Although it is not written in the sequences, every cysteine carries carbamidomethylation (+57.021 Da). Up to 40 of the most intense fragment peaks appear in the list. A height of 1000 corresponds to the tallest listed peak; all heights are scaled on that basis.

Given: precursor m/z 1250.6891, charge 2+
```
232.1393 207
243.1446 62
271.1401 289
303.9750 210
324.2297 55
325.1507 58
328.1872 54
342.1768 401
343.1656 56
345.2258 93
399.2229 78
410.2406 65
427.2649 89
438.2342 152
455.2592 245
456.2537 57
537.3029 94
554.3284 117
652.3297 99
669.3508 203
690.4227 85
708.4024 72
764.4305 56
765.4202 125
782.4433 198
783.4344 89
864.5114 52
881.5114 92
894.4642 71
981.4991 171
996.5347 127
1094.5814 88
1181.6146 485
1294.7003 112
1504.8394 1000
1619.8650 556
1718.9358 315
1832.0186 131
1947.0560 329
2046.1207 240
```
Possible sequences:
#1 NGVAIVDIVDPLISLSGEYSIIGR: 0.99
Mods: none; Formula: C112H186N28O36; Calculated monoisotopic mass: 2499.3585 Da; Share of listed intensity explained: 91%; Bond coverage: 16 of 23; Order taken from the database: N1-V3, P11-L12, G17-E18, Y19-I21, G23-R24
Peak annotations:
```
232.1393 207 [y2]
243.1446 62 [a3]
271.1401 289 [b3]
303.9750 210 [?]
324.2297 55 [internal-PLI]
325.1507 58 [b4-NH3]
328.1872 54 [internal-IVD]
342.1768 401 [b4]
343.1656 56 [?]
345.2258 93 [y3]
399.2229 78 [internal-AIVD]
410.2406 65 [?]
427.2649 89 [a5]
438.2342 152 [b5-NH3]
455.2592 245 [b5]
456.2537 57 [?]
537.3029 94 [b6-NH3]
554.3284 117 [b6]
652.3297 99 [b7-NH3]
669.3508 203 [b7]
690.4227 85 [?]
708.4024 72 [y6]
764.4305 56 [b8-H2O]
765.4202 125 [b8-NH3]
782.4433 198 [b8]
783.4344 89 [?]
864.5114 52 [?]
881.5114 92 [b9]
894.4642 71 [y8]
981.4991 171 [y9]
996.5347 127 [b10]
1094.5814 88 [y10]
1181.6146 485 [y11]
1294.7003 112 [y12]
1504.8394 1000 [y14]
1619.8650 556 [y15]
1718.9358 315 [y16]
1832.0186 131 [y17]
1947.0560 329 [y18]
2046.1207 240 [y19]
```

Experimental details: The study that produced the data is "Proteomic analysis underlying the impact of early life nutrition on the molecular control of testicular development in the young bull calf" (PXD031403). The material is from Bos taurus. Experimental condition: material: testes parenchyma. Proteolytic enzyme: trypsin. Instrument: Q Exactive; fragmentation: HCD.